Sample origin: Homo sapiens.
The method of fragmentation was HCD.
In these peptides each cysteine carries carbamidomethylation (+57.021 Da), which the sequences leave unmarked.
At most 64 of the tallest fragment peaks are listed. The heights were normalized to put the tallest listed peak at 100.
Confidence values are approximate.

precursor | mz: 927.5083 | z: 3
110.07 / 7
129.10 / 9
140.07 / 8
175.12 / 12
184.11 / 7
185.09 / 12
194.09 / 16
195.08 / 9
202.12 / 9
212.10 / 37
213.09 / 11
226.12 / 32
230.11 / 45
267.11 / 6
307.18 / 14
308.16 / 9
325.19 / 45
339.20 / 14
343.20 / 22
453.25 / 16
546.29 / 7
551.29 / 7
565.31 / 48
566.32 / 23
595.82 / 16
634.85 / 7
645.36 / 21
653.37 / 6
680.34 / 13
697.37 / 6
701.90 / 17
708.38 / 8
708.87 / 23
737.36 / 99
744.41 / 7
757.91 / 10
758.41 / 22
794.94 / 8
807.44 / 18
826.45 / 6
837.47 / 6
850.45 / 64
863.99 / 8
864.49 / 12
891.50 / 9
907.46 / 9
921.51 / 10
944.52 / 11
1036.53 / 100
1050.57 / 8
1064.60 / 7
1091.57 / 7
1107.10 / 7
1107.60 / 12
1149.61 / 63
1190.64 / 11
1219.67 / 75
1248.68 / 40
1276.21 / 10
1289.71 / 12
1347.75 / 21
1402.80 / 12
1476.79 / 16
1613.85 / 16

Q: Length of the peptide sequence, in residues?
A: Its length is 23 residues.

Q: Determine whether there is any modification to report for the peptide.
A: No.

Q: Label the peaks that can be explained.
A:
y1: 175.12
y4: 565.31
y5: 680.34
y6: 737.36
y7: 850.45
y8: 1036.53
y9: 1149.61
y10: 1248.68
y11: 1347.75
y12: 1476.79
y13: 1613.85
y17²⁺: 1050.57
y18²⁺: 1107.10
y20²⁺: 1219.67
y21²⁺: 1276.21
b2: 230.11
b3: 343.20
b2-H2O: 212.10
b2-NH3: 213.09
b3-H2O: 325.19
b5-NH3: 551.29
b8-NH3: 891.50
b12-H2O²⁺: 708.38
b12-NH3²⁺: 708.87
b13-H2O²⁺: 757.91
b13-NH3²⁺: 758.41
b14-H2O²⁺: 807.44
b15-H2O²⁺: 863.99
b15-NH3²⁺: 864.49
a2: 202.12
prec-H2O³⁺: 921.51
int(PQ): 226.12
int(HE): 267.11
int(LPQ): 339.20
int(PQLN): 453.25
int(PQLNIM): 697.37
immonium H: 110.07
y18²⁺+i: 1107.60

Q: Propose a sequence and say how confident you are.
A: QTLPQLNIMKHEVVIWLGDLNYR
Confidence: high, 99%

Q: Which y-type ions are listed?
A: y1, y4, y5, y6, y7, y8, y9, y10, y11, y12, y13, y17, y18, y20 and y21.